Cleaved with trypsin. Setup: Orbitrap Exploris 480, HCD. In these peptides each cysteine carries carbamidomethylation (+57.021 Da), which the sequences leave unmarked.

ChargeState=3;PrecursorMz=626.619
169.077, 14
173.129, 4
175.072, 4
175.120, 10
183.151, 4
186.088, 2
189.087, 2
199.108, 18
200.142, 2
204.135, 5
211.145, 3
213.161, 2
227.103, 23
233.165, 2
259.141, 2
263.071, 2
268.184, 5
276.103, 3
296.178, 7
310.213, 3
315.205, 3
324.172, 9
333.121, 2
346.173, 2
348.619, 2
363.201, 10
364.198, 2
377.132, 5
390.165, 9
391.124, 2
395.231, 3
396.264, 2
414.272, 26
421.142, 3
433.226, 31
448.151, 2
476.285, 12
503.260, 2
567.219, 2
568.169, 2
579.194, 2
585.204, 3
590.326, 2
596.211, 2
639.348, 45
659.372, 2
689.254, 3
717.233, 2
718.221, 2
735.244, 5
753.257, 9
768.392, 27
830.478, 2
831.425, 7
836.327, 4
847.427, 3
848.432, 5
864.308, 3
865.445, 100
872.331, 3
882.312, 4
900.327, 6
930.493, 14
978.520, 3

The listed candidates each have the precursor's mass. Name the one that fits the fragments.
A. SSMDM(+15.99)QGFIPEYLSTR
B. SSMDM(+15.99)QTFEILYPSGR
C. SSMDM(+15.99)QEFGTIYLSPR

A.

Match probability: 95%
Matched peaks:
* 175.120 = y1
* 363.201 = y3
* 476.285 = y4
* 639.348 = y5
* 768.392 = y6
* 865.445 = y7
* 433.226 = y7++
* 175.072 = b2
* 421.142 = b4
* 753.257 = b7
* 900.327 = b8
* 259.141 = y2-NH3
* 346.173 = y3-NH3
* 847.427 = y7-H2O
* 689.254 = b7-CH4SO
* 735.244 = b7-H2O
* 836.327 = b8-CH4SO
* 882.312 = b8-H2O
* 872.331 = a8
* 183.151 = internal-IP-CO
* 186.088 = internal-QG
* 189.087 = internal-ST
* 199.108 = internal-PE-CO
* 211.145 = internal-IP
* 227.103 = internal-PE
* 263.071 = internal-DM(+15.99)
* 276.103 = internal-M(+15.99)Q
* 333.121 = internal-M(+15.99)QG
* 390.165 = internal-PEY
* 448.151 = internal-DM(+15.99)QG